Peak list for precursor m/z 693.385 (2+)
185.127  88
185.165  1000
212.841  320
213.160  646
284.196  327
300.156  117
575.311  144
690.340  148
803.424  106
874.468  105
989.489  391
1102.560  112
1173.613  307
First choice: VIALDALDAETVR
Conf.: confident, 99%
Calculated mass: 1384.7562 Da; Backbone bonds with an ion: 7 of 12; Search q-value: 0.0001; Measured neutral mass: 1384.755 Da; Stretches of unproven order: V1-I2, A9-R13
Fragment annotation:
  185.127 internal IA
  185.165 a2
  213.160 b2
  284.196 b3
  300.156 internal ALD
  575.311 y5
  690.340 y6
  803.424 y7
  874.468 y8
  989.489 y9
  1102.560 y10
  1173.613 y11

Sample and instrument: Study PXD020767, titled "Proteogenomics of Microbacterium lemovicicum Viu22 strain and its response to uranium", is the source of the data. Organism of origin: Microbacterium sp. LEw-1055. Sample conditions: strain: Viu22. Cleavage enzyme: trypsin. Spectra from Q Exactive HF.